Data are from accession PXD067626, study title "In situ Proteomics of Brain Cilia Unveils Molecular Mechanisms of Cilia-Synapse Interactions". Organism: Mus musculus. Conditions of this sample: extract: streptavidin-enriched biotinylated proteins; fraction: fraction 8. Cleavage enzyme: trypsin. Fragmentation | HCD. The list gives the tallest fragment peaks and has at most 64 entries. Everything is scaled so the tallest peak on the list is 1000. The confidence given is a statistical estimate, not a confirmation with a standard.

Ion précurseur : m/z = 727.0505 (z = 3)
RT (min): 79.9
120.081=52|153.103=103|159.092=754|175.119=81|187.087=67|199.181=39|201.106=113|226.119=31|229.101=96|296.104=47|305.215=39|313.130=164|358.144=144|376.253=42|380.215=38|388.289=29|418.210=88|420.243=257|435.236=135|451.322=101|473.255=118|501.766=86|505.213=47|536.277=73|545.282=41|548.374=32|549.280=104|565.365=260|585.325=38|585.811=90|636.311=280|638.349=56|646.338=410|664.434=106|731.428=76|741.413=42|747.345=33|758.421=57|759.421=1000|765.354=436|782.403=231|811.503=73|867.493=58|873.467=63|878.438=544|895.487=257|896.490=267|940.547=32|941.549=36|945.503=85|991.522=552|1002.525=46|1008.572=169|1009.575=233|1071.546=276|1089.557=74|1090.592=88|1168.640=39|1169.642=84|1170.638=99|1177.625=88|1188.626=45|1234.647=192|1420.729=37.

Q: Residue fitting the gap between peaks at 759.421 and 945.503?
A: Measured gap 186.082 versus residue mass 186.079: a match to tryptophan (W).

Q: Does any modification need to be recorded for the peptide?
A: Yes, list a TMTpro tag on the N-terminus.

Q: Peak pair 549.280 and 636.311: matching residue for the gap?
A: Difference 87.031, in line with serine (S) (residue mass 87.032).

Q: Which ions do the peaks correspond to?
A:
175.119,y1
435.236,y3
549.280,y4
636.311,y5
765.354,y6
878.438,y7
991.522,y8
1090.592,y9
1177.625,y10
1234.647,y11
1420.729,y12
420.243,b1
646.338,b3
759.421,b4
945.503,b5
1002.525,b6
1089.557,b7
1188.626,b8
418.210,y3-NH3
747.345,y6-H2O
741.413,b4-H2O
1071.546,b7-H2O
731.428,a4
159.092,Imm-W
305.215,tag ion

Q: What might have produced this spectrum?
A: {"(tmtpro)-DPELWGSVLLESNPYR": "99%"}
Another precursor seems to contribute: (tmtpro)-AFDSGIIPMEFVNK(tmtpro) (3+, m/z 726.07): y1 451.322, y2 565.365, b3 638.349, y3 664.434, b5 782.403, y4 811.503, b6 895.487, y5 940.547, b7 1008.572, y7 1168.640